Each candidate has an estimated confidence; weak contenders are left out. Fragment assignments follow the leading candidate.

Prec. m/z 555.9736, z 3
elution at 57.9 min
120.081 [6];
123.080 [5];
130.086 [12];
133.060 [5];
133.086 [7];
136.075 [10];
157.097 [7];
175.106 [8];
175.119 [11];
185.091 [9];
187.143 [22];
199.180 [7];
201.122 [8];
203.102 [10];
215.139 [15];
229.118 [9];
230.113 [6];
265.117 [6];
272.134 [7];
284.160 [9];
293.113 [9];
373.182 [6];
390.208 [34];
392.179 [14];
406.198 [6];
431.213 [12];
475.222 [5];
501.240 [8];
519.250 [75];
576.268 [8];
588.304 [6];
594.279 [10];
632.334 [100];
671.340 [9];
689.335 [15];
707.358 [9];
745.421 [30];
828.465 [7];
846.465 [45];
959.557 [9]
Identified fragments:
m/z 136.075: immonium Y
m/z 175.106: a2
m/z 175.119: y1
m/z 185.091: b2-H2O
m/z 187.143: internal IT-CO
m/z 201.122: internal TV
m/z 203.102: b2
m/z 215.139: internal IT
m/z 229.118: internal VE
m/z 265.117: internal EY-CO
m/z 272.134: y2-NH3
m/z 284.160: b3-H2O
m/z 293.113: internal EY
m/z 373.182: y3-NH3
m/z 390.208: y3
m/z 392.179: internal VEY
m/z 406.198: internal EYL
m/z 431.213: b4
m/z 501.240: y4-H2O
m/z 519.250: y4
m/z 576.268: b5-H2O
m/z 594.279: b5
m/z 632.334: y5
m/z 707.358: b6
m/z 745.421: y6
m/z 828.465: y7-H2O
m/z 846.465: y7
m/z 959.557: y8
Candidate: TTVEYLITLLETNR - 0.99
Modifications: none
Calculated monoisotopic mass: 1664.8985 Da
Precursor error: +0.3 ppm
Share of listed intensity explained: 85%
Cleavages seen: 10 of 13
Protein: Acetyl-CoA carboxylase, isoform A (Acc, A1Z784)
Neutral mass: 1664.899 Da

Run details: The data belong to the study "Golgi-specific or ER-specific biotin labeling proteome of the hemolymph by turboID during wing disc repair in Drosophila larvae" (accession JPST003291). The sample analysed here came from Drosophila melanogaster. Conditions of this sample: material: larval hemolymph; genotype: fat body Mgat2-V5-TurboID (Golgi-targeted); treatment: wing disc ablation. The peptides come from proteins digested with trypsin. How were the spectra acquired? On Q Exactive, using HCD.